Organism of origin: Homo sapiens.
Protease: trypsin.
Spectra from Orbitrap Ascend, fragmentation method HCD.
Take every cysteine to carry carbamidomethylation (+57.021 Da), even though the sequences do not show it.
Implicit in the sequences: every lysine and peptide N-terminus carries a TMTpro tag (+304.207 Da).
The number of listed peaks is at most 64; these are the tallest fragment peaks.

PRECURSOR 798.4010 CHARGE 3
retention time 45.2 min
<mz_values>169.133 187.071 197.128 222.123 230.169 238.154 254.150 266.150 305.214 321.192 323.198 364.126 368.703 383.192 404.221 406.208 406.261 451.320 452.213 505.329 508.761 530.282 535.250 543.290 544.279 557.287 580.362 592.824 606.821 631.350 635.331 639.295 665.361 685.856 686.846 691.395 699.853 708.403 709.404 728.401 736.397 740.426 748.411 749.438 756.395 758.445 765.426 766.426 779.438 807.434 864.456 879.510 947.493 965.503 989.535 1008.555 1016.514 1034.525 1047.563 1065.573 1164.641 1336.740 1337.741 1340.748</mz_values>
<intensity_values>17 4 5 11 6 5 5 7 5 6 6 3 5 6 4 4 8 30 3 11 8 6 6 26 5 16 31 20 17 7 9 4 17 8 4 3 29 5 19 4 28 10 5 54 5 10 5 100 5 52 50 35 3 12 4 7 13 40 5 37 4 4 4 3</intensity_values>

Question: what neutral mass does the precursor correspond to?
Mass (neutral) 2392.181 Da, computed as (m/z − 1.00728) × 3.

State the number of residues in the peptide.
17 amino acid residues.

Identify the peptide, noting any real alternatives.
TVCAAGTS[Phospho]PVGEIGEEK (99%)

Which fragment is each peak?
y1 at 451.320 | y2 at 580.362 | y3 at 709.404 | y4 at 766.426 | y5 at 879.510 | y6 at 1008.555 | y7 at 1065.573 | y8 at 1164.641 | y9^2+ at 631.350 | b1 at 406.261 | b2 at 505.329 | b3 at 665.361 | b4 at 736.397 | b5 at 807.434 | b6 at 864.456 | b7 at 965.503 | y3-H2O at 691.395 | y4-H2O at 748.411 | y7-H2O at 1047.563 | b7-H2O at 947.493 | b8-H3PO4 at 1034.525 | a4 at 708.403 | a5 at 779.438 | int PV-CO at 169.133 | int GE at 187.071 | int PV at 197.128 | int PVG at 254.150 | int S[Phospho]PV at 364.126 | int PVGE at 383.192 | intact tag at 305.214